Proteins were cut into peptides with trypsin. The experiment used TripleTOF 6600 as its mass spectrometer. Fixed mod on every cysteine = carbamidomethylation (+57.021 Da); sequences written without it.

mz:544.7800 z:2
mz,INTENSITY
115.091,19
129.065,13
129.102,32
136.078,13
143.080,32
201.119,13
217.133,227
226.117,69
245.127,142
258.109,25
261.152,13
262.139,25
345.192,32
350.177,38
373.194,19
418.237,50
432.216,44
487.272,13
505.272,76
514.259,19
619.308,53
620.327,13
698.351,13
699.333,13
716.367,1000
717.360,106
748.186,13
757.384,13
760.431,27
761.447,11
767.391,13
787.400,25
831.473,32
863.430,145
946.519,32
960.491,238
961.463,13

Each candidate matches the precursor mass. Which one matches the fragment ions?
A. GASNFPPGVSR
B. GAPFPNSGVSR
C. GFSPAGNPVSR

Best fit: B
How many b and y ions does each candidate match? 3 for A, 10 for B and 0 for C.

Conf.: confident, 99%
Peak annotations:
ion	m/z
b2	129.065
b3	226.117
y2-NH3	245.127
a4	345.192
y7-NH3++	350.177
b4	373.194
y4	418.237
y8++	432.216
y5	505.272
y6	619.308
y7-H2O	698.351
y7-NH3	699.333
y7	716.367
y8	863.430
y9	960.491